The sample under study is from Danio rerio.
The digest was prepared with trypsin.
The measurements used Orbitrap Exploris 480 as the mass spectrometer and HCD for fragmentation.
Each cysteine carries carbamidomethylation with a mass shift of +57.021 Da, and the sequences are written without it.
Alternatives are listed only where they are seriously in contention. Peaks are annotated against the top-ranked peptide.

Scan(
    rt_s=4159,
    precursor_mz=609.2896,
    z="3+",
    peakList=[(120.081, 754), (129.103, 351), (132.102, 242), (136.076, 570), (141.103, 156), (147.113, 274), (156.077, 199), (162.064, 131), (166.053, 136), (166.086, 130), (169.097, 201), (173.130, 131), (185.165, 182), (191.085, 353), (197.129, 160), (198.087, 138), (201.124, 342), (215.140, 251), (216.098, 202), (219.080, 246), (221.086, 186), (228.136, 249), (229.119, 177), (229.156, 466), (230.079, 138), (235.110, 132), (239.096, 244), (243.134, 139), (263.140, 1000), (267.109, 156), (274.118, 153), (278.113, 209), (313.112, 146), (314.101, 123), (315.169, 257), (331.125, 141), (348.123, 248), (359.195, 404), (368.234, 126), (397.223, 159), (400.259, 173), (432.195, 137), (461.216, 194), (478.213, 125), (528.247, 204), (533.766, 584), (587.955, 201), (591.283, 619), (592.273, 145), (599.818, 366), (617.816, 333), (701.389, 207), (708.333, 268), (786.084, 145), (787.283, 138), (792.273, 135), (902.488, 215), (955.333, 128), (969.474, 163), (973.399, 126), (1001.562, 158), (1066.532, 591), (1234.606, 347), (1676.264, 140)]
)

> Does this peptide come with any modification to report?
The answer is yes: oxidation on M1.

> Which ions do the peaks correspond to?
y1 +K (147.113); y3 +PD (359.195); y8 (969.474); y9 +P (1066.532); y9++ (533.766); y11 +PA (1234.606); y11++ (617.816); b2 +M(+15.99)A (219.080); b3 +E (348.123); b4 +I (461.216); y1-H2O (129.103); a2 (191.085); precursor-CH4SO+++ (587.955); internal PGKDFY (708.333); immonium F (120.081); immonium Y (136.076)

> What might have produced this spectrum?
* M(+15.99)AEIMPAPGKDFYPDK, 99%

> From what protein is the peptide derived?
Filamin-A isoform X1 (flna, A0A8M3AYA1), residues 663 to 678.